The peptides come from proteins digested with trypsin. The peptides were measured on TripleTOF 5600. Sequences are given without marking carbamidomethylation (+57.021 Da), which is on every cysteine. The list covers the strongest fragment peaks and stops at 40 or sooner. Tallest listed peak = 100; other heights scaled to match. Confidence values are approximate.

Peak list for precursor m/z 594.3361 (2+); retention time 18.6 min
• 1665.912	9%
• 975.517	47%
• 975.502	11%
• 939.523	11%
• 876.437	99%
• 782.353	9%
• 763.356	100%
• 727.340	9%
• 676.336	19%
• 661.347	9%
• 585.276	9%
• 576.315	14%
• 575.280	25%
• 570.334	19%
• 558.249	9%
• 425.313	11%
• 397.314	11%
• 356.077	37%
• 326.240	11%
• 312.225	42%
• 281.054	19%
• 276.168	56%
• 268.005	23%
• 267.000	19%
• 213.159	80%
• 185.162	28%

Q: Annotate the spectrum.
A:
276.17,y2 +TR
575.28,y5 +PSD
676.34,y6 +T
763.36,y7 +S
876.44,y8 +L
975.52,y9 +V
213.16,b2 +VL
312.23,b3 +V
425.31,b4 +L
558.25,y5-17
185.16,a2

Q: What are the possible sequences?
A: VLVLSTPSDTR, probability 99%

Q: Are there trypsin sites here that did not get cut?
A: None.

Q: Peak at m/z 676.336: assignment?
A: The peak at m/z 676.336 is assigned to y6, which represents the last 6 residues (TPSDTR), charge 1+.

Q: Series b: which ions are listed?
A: b2, b3 and b4.